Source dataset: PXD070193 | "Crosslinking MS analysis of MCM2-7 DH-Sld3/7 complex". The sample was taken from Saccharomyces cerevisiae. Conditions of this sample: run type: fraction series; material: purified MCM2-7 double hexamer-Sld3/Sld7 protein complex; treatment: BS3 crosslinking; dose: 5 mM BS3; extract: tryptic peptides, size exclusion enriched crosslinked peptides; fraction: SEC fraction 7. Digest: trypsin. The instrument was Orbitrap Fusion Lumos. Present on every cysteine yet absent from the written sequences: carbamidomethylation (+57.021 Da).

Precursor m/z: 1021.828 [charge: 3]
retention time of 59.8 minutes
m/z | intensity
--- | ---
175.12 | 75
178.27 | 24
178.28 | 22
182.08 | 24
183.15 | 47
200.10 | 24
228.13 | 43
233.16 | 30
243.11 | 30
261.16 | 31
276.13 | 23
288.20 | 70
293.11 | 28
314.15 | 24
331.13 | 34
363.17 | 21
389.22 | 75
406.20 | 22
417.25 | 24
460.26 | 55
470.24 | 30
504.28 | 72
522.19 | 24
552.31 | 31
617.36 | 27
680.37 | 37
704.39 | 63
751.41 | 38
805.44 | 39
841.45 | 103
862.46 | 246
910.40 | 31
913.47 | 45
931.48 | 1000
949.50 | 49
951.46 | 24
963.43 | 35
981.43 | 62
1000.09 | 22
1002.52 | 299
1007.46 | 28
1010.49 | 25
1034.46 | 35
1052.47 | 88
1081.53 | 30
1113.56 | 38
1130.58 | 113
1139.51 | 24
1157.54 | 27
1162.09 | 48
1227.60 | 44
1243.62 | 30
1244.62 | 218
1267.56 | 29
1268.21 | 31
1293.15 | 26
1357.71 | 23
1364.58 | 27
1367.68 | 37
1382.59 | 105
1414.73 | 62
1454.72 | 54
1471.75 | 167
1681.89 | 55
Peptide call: LFQASTM[Oxidation]DAASQDPIGGLNQAS[Dehydrated]GTSLSEIR (fairly high)
Mods: oxidation on M7 and dehydration on S22
Molecular formula: C128H207N37O48S
Theoretical neutral mass: 3062.4615 Da
Matched intensity: 84%
Cleavages seen: 24 of 29
Protein's organism: Saccharomyces cerevisiae
Observed mass: 3062.462 Da
Order not shown by the fragments: L1-F2, S5-D8, P14-I15
Ion assignments:
mz,ion
175.12,y1
200.10,internal QA
228.13,internal LN
233.16,a2
243.11,internal NQ
261.16,b2
276.13,internal FQ
288.20,y2
314.15,internal NQA
331.13,internal SQD
389.22,b3
417.25,y3
460.26,b4
504.28,y4
552.31,internal PIGGLN
617.36,y5
704.39,y6
805.44,y7
841.45,y17^2
862.46,y8
910.40,b8
913.47,y9-H2O
931.48,y9
963.43,b9-H2O
981.43,b9
1002.52,y10
1034.46,b10-H2O
1052.47,b10
1113.56,y11-NH3
1130.58,y11
1139.51,b11
1227.60,y12-NH3
1244.62,y12
1267.56,b12
1357.71,y13
1364.58,b13-H2O
1382.59,b13
1414.73,y14
1454.72,y15-NH3
1471.75,y15
1681.89,y17